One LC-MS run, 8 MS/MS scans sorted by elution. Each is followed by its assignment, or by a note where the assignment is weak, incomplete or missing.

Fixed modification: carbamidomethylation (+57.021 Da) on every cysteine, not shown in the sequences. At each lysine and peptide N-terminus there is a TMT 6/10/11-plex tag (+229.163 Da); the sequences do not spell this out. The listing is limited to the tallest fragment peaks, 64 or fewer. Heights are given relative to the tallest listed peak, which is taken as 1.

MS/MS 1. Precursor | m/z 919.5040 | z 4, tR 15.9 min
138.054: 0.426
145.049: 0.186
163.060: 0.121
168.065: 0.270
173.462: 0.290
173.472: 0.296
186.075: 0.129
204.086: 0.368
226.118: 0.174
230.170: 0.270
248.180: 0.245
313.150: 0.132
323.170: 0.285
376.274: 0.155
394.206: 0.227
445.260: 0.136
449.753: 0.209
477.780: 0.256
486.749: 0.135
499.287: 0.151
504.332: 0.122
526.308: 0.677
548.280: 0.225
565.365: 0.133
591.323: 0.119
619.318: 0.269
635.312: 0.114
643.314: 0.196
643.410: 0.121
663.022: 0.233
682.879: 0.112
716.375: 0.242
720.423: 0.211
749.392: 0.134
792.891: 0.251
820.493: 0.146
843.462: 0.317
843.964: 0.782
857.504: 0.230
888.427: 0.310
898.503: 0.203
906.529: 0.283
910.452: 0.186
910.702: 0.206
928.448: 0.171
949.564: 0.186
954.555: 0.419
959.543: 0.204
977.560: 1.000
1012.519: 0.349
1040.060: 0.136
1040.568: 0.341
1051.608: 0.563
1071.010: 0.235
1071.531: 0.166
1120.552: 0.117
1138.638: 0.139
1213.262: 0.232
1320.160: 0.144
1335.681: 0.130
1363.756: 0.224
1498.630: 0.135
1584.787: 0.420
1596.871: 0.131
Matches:
#1 AGPPPAVSAPPPQQAPPQAPPQPQSPPPQQQK selected as M+1, 85%
Organism: Chaetomium thermophilum
Annotation: intact tag = 230.170 | PQS internal = 313.150 | PPQ internal = 323.170 | y1 = 376.274 | QAPP internal = 394.206 | y6^2 = 477.780 | y2 = 504.332 | y7^2 = 526.308 | PPPQQ internal = 548.280 | PPPQQA internal = 619.318 | PPQPQS internal = 635.312 | b6 = 720.423 | y13^2 = 843.462 | y13^2 isotope = 843.964 | y5 = 857.504 | b8 = 906.529 | a9 = 949.564 | y6 = 954.555 | b9-H2O = 959.543 | b9 = 977.560 | y17^2 = 1040.060 | y17^2 isotope = 1040.568 | y7 = 1051.608 | y8 = 1138.638 | y10 = 1363.756

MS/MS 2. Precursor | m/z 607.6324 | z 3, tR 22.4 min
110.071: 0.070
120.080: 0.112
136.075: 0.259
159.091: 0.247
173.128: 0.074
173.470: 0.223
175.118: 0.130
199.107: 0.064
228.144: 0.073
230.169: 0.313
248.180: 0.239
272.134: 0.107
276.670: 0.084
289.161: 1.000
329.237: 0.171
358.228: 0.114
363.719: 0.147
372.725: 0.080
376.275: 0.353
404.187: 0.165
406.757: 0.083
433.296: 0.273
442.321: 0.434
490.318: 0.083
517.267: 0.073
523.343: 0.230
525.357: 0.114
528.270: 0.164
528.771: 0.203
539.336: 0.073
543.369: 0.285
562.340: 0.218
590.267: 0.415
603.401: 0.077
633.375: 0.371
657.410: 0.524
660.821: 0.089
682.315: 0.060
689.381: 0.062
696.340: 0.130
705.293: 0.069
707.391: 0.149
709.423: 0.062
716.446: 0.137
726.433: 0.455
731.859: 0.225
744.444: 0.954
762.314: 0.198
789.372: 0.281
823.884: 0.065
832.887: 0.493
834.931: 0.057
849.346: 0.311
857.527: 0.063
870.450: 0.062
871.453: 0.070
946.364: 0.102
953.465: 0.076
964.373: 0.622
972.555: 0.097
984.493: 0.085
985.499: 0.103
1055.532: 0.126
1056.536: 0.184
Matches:
#1 VITNSIDSGDWN(+0.98)NR, 90%
Precursor mass error: -8.2 ppm | Organism: Chaetomium thermophilum
Annotation: immonium W = 159.091 | y1 = 175.118 | intact tag = 230.169 | y2-NH3 = 272.134 | y2 = 289.161 | b1 = 329.237 | y3 = 404.187 | b2 = 442.321 | b3-H2O = 525.357 | b3 = 543.369 | y4 = 590.267 | b4 = 657.410 | y5 = 705.293 | a5 = 716.446 | b5-H2O = 726.433 | b5 = 744.444 | y6 = 762.314 | y7 = 849.346 | b6 = 857.527 | y8-H2O = 946.364 | y8 = 964.373 | b7 = 972.555

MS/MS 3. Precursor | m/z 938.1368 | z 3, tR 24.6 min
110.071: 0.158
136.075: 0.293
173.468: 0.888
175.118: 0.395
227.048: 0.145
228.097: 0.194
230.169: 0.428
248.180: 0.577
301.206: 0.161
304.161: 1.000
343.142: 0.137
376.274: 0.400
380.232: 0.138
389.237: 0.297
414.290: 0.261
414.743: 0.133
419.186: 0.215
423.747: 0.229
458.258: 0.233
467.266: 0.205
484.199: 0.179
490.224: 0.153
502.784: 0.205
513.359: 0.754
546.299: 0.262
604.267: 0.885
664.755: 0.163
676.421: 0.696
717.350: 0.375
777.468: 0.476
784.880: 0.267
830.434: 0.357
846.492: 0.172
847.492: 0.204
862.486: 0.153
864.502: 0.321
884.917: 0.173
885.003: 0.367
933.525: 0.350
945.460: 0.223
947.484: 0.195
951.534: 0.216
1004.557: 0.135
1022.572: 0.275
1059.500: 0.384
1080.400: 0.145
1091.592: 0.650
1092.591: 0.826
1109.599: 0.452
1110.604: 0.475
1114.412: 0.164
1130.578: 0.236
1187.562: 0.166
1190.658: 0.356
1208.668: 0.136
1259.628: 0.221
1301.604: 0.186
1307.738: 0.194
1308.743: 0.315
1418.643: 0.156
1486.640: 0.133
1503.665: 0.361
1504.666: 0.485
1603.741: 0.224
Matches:
#1 ALVYTSSASVVSDNQNDLINADER selected as M+2, 99%
Organism: Chaetomium thermophilum
Annotation: immonium Y = 136.075 | y1 = 175.118 | intact tag = 230.169 | b1 = 301.206 | y2 = 304.161 | b2 = 414.290 | y3 = 419.186 | y4 = 490.224 | b3 = 513.359 | y5 = 604.267 | b4 = 676.421 | y6 = 717.350 | b5 = 777.468 | y7 = 830.434 | b6-H2O = 846.492 | b6-H2O isotope = 847.492 | b6 = 864.502 | b7-H2O = 933.525 | y8 = 945.460 | b7 = 951.534 | b8-H2O = 1004.557 | b8 = 1022.572 | y9 = 1059.500 | b9-H2O = 1091.592 | b9-H2O isotope = 1092.591 | b9 = 1109.599 | b9 isotope = 1110.604 | y10 = 1187.562 | b10-H2O = 1190.658 | b10 = 1208.668 | y11 = 1301.604 | b11 = 1307.738 | b11 isotope = 1308.743 | y13-NH3 = 1486.640 | y13 = 1503.665 | y13 isotope = 1504.666

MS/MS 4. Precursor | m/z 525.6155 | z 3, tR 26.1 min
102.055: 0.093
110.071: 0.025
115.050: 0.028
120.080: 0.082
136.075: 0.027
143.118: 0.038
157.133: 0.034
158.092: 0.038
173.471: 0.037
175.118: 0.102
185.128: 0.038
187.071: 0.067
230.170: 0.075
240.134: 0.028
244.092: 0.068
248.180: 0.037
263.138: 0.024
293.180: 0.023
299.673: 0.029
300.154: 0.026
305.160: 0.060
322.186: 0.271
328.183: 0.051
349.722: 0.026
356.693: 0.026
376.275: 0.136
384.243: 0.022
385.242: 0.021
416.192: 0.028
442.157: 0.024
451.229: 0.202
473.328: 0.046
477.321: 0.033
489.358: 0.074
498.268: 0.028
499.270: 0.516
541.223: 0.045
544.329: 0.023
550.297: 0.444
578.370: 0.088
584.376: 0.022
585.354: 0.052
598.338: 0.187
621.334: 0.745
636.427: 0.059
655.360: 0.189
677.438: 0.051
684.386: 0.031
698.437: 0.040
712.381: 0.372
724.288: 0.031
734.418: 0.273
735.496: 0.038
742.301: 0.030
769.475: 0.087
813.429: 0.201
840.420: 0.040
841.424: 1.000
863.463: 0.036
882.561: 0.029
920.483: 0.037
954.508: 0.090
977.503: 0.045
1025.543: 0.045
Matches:
#1 PGDVGGELAVEFR, 99%
Precursor mass error: -3.6 ppm | Organism: Chaetomium thermophilum
Annotation: immonium E = 102.055 | GG internal = 115.050 | immonium F = 120.080 | LA-CO internal = 157.133 | y1-NH3 = 158.092 | y1 = 175.118 | LA internal = 185.128 | GE internal = 187.071 | intact tag = 230.170 | GGE internal = 244.092 | GEL internal = 300.154 | y2-NH3 = 305.160 | y2 = 322.186 | b2 = 384.243 | y3 = 451.229 | b3 = 499.270 | y4 = 550.297 | b4 = 598.338 | y5 = 621.334 | b5 = 655.360 | a6 = 684.386 | b6 = 712.381 | y6 = 734.418 | a7 = 813.429 | b7 = 841.424 | y7 = 863.463 | y8 = 920.483 | b8 = 954.508 | y9 = 977.503 | b9 = 1025.543

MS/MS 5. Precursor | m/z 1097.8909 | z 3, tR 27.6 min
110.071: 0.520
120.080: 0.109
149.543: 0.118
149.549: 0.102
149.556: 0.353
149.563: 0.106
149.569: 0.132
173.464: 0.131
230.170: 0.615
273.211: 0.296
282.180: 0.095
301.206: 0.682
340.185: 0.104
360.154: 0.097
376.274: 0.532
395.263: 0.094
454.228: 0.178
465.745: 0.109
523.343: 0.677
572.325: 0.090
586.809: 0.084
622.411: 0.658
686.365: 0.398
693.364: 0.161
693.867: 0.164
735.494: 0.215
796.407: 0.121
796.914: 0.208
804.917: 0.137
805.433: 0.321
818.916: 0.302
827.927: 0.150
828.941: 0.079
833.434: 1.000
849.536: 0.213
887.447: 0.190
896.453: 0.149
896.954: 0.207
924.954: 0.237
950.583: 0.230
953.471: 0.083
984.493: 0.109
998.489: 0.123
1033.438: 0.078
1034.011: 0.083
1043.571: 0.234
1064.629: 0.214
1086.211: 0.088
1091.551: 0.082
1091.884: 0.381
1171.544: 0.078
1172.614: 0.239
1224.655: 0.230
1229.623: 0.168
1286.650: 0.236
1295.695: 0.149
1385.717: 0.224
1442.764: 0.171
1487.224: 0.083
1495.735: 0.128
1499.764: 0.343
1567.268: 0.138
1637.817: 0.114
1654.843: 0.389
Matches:
#1 APSSNFPIENVNHPDFACNTNIVFK selected as M+1, 99%
Organism: Chaetomium thermophilum
Annotation: immonium H = 110.071 | immonium F = 120.080 | intact tag = 230.170 | a1 = 273.211 | b1 = 301.206 | PIE internal = 340.185 | PDF internal = 360.154 | y1 = 376.274 | PIEN internal = 454.228 | y2 = 523.343 | b4 = 572.325 | y3 = 622.411 | b5 = 686.365 | y4 = 735.494 | a6 = 805.433 | b13^2 = 818.916 | y12^2 = 827.927 | b6 = 833.434 | y5 = 849.536 | y13-H2O^2 = 887.447 | y13^2 = 896.453 | y13^2 isotope = 896.954 | b15^2 = 924.954 | y6 = 950.583 | y14^2 = 953.471 | b16^2 = 998.489 | b17^2 = 1034.011 | b8 = 1043.571 | y7 = 1064.629 | prec-H2O^3 = 1091.551 | prec-NH3^3 = 1091.884 | b9 = 1172.614 | y8 = 1224.655 | y19^2 = 1229.623 | b10 = 1286.650 | y9 = 1295.695 | b11 = 1385.717 | y10 = 1442.764 | y24-NH3^2 = 1487.224 | y24^2 = 1495.735 | b12 = 1499.764 | y12-NH3 = 1637.817 | y12 = 1654.843

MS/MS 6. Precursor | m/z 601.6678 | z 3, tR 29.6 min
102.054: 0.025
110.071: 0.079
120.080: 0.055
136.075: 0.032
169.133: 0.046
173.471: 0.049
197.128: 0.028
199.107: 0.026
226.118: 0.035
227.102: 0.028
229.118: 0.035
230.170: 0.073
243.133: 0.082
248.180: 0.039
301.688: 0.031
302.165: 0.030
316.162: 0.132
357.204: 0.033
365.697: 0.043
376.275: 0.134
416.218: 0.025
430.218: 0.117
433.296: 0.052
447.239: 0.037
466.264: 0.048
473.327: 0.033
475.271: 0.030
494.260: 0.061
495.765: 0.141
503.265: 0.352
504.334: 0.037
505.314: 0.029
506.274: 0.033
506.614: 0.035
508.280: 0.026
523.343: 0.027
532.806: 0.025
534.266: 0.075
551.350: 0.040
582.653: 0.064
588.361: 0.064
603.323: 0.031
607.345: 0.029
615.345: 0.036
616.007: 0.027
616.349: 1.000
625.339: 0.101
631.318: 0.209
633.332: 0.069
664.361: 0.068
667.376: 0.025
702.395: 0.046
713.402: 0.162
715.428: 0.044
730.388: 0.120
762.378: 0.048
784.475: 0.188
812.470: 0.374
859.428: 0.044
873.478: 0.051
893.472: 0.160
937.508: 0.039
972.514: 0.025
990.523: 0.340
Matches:
#1 SGELPVPPEGIHVEL selected as M+1, 90%
Organism: Chaetomium thermophilum
Annotation: immonium E = 102.054 | immonium H = 110.071 | PV-CO internal = 169.133 | PV internal = 197.128 | PE-CO internal = 199.107 | PE internal = 227.102 | VE internal = 229.118 | intact tag = 230.170 | y2-H2O = 243.133 | y8^2 = 447.239 | a3 = 475.271 | PPEGI internal = 494.260 | y9^2 = 495.765 | b3 = 503.265 | PEGIH internal = 534.266 | b4 = 616.349 | PPEGIH internal = 631.318 | PEGIHV internal = 633.332 | y6 = 667.376 | b5 = 713.402 | a6 = 784.475 | b6 = 812.470 | y8 = 893.472 | y9-H2O = 972.514 | y9 = 990.523

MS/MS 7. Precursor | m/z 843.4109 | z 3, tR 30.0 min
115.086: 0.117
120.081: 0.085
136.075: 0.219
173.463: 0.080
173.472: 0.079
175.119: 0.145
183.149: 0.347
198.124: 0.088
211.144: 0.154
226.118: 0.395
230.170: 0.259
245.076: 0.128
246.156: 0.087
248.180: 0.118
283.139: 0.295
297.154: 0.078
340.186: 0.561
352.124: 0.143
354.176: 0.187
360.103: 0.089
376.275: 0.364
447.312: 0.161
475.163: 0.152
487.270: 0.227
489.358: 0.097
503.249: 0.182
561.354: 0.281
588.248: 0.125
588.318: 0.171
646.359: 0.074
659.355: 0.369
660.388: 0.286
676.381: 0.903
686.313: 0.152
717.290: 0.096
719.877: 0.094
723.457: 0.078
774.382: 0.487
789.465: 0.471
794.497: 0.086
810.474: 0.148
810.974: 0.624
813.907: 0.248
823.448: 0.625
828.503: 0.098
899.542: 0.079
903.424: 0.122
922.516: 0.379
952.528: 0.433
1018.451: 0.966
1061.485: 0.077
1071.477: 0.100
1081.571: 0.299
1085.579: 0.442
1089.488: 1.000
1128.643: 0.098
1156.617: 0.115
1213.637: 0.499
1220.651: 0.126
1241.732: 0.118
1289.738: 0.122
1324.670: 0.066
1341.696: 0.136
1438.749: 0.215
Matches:
#1 AADTADEDAPQGAYVYGMLIAR selected as M+1, 99%
Organism: Chaetomium thermophilum
Annotation: immonium Y = 136.075 | y1 = 175.119 | PQ-CO internal = 198.124 | PQ internal = 226.118 | intact tag = 230.170 | DE internal = 245.076 | y2 = 246.156 | PQG internal = 283.139 | APQ internal = 297.154 | APQG internal = 354.176 | DED internal = 360.103 | b3 = 487.270 | b4 = 588.318 | b5 = 659.355 | y6 = 660.388 | y13^2 = 719.877 | b6 = 774.382 | y7 = 823.448 | b7 = 903.424 | y8 = 922.516 | b8 = 1018.451 | b9-H2O = 1071.477 | y9 = 1085.579 | b9 = 1089.488 | y10 = 1156.617 | y11 = 1213.637 | y12-NH3 = 1324.670 | y12 = 1341.696 | y13 = 1438.749

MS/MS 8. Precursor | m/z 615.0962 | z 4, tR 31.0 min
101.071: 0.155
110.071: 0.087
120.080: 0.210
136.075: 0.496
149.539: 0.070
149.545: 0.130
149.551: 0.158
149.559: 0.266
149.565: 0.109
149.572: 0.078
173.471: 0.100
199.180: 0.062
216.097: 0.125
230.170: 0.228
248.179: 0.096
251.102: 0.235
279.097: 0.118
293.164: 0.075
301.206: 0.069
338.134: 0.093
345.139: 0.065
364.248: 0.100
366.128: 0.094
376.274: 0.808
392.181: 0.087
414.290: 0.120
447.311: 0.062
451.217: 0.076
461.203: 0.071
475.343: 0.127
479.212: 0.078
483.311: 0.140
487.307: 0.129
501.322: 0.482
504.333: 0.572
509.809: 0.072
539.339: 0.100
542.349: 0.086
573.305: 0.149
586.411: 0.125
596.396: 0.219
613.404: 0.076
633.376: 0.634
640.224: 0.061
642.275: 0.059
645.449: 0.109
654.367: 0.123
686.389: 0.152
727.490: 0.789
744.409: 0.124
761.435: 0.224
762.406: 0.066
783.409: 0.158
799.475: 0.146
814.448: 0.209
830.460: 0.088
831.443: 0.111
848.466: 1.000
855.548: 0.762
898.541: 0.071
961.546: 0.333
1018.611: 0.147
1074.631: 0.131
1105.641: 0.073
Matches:
#1 AISLIQYSN(+0.98)YLISQEQK, 65%
#2 AISLIQYSNYLISQEQK selected as M+1, 20%
A deamidated peptide is hard to tell from a heavier isotope of the unmodified one.
Organism: Chaetomium thermophilum
Annotation (best match): immonium Q = 101.071 | immonium Y = 136.075 | SQ internal = 216.097 | intact tag = 230.170 | YS internal = 251.102 | N(+0.98)Y internal = 279.097 | b1 = 301.206 | SQE internal = 345.139 | YSN(+0.98) internal = 366.128 | y1 = 376.274 | N(+0.98)YL internal = 392.181 | b2 = 414.290 | SN(+0.98)YL internal = 479.212 | b3-H2O = 483.311 | y2-NH3 = 487.307 | b3 = 501.322 | y2 = 504.333 | b4-H2O = 596.396 | y3 = 633.376 | b5 = 727.490 | y4-NH3 = 744.409 | y4 = 761.435 | y5-H2O = 830.460 | y5-NH3 = 831.443 | y5 = 848.466 | b6 = 855.548 | y6 = 961.546 | b7 = 1018.611 | y7 = 1074.631 | b8 = 1105.641

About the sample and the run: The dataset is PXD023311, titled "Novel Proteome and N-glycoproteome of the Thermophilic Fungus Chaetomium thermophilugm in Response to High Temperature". Organism of origin: Thermochaetoides thermophila. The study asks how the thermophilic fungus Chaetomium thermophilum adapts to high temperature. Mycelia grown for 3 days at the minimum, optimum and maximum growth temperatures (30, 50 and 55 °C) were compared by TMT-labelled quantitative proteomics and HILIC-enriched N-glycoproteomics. Conditions of this sample: strain: CGMCC 3.17990; material: mycelium; medium: CCM medium; time: 3 days growth; temperature: 30, 50 and 55 °C mixed in one TMT set; fraction: 9. Digestion protease: trypsin. The instrument in this experiment was Q Exactive Plus; ions were fragmented by HCD.